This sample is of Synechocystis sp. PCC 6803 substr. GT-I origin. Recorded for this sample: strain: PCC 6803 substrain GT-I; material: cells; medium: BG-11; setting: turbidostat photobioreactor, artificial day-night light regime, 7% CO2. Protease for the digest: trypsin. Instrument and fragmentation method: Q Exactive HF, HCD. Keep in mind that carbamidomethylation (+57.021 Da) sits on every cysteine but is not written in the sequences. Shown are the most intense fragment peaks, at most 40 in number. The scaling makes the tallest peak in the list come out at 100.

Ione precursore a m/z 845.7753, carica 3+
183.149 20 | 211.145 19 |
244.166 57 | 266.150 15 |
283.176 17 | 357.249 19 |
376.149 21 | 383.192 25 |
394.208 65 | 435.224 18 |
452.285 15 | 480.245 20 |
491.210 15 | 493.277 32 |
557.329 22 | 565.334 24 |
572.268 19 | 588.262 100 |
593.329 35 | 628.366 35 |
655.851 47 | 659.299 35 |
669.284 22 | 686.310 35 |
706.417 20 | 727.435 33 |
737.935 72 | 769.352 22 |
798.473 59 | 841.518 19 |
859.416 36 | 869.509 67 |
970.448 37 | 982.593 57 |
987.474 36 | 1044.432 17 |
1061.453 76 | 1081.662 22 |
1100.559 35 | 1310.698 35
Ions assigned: 183.149 = internal LP-CO, 211.145 = internal LP, 244.166 = y2, 266.150 = internal PPA, 357.249 = y3, 376.149 = internal PYD, 394.208 = internal PPAQ, 493.277 = internal PPAQV, 557.329 = y5, 572.268 = b5, 628.366 = y6, 669.284 = b6-NH3, 686.310 = b6, 727.435 = y7, 737.935 = y15++, 798.473 = y8, 869.509 = y9, 982.593 = y10, 1044.432 = b9-NH3, 1061.453 = b9, 1081.662 = y11
ID: LNTNENPYDPPAQVLAAVAAELPK 99%
Theoretical neutral mass: 2534.3017 Da
Mass error: +0.9 ppm
Matched intensity: 57%
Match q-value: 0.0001
Observed mass: 2534.304 Da